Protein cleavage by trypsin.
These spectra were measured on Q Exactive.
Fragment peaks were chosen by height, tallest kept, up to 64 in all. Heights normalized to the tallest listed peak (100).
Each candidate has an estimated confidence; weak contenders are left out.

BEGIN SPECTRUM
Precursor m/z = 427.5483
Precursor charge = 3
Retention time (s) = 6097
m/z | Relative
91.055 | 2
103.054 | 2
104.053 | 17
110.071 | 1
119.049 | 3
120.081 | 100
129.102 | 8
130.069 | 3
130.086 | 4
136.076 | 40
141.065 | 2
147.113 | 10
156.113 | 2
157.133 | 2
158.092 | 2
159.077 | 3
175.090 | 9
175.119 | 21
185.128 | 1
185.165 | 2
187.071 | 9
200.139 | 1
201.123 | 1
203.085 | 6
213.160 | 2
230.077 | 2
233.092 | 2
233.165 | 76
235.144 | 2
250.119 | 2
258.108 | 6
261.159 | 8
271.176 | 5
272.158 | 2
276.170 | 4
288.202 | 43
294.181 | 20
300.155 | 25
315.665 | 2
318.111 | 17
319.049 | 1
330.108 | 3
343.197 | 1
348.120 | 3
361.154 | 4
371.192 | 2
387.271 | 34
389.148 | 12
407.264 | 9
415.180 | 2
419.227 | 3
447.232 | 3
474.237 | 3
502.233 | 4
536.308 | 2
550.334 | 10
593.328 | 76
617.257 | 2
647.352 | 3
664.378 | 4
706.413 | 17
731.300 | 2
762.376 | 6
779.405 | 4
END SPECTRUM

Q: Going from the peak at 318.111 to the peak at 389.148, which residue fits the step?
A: The peaks are 71.037 apart, matching alanine (A) with residue mass 71.037.

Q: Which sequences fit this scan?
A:
1) MADALDNYVIR [99%]

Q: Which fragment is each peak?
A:
- imm. M, 104.053
- imm. Y, 136.076
- y1-NH3, 158.092
- a2, 175.090
- y1, 175.119
- b2, 203.085
- ADA internal, 258.108
- y2-NH3, 271.176
- y2, 288.202
- DAL internal, 300.155
- b3, 318.111
- a4, 361.154
- ADAL internal, 371.192
- y3, 387.271
- b4, 389.148
- DALD internal, 415.180
- a5, 474.237
- b5, 502.233
- y4, 550.334
- b6, 617.257
- y5-NH3, 647.352
- y5, 664.378
- b7, 731.300
- y6-NH3, 762.376
- y6, 779.405

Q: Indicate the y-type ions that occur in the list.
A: y1, y2, y3, y4, y5 and y6.

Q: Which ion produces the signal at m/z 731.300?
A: You are looking at b7 at m/z 731.300, which corresponds to the first 7 residues (MADALDN), charge 1+.